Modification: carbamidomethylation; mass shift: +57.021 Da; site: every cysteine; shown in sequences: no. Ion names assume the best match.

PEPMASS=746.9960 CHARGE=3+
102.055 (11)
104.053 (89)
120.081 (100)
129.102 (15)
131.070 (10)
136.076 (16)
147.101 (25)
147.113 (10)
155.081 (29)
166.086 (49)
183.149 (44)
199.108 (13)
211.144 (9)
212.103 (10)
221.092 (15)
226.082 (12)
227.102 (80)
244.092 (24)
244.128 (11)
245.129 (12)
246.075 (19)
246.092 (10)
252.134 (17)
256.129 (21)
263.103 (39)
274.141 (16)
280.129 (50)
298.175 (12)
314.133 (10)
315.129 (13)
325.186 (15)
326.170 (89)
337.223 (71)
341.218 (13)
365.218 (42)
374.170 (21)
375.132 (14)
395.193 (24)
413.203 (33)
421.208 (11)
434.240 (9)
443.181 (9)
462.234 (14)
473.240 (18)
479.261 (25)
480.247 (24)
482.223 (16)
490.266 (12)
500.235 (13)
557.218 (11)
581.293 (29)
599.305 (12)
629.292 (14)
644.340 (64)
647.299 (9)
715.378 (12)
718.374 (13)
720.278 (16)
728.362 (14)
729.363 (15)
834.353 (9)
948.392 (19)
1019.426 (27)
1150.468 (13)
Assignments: 166.086 = y1 +F, 280.129 = y2 +N, 490.266 = y4 +PI, 644.340 = y6 +PG, 715.378 = y7 +A, 212.103 = b2 +NP, 557.218 = b5 +TDE, 720.278 = b6 +Y, 948.392 = b8 +LD, 1019.426 = b9 +A, 1150.468 = b10 +M, 263.103 = y2-NH3, 473.240 = y4-NH3, 252.134 = PGP internal, 314.133 = PTD internal, 315.129 = NEA internal, 325.186 = PIN internal, 365.218 = PGPI internal, 375.132 = MNE internal, 479.261 = PGPIN internal, 102.055 = imm. E, 104.053 = imm. M, 120.081 = imm. F, 136.076 = imm. Y
Peptide: NPTDEYLDAMMNEAPGPINF
Chance of being right: 99%
Competing matches: none close
Modifications: none; Formula: C97H143N23O34S2; Calculated mass: 2237.9609 Da; Share of listed intensity explained: 45%; Protein: Myosin regulatory light chain 12A (MYL12A, P19105); Protein's organism: Homo sapiens; Residues whose order the peaks leave open: N1-P2, T3-E5, L7-D8, M11-E13, P15-G16, P17-I18

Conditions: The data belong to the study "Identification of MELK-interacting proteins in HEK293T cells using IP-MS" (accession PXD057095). Organism(s): Homo sapiens. The sample: strain: HEK293T; material: cell lysate; extract: anti-FLAG immunoprecipitate, 3×FLAG peptide eluate; time: 48 h after transfection. Protein digestion was performed with trypsin. Instrument: Q Exactive HF; fragmentation: HCD.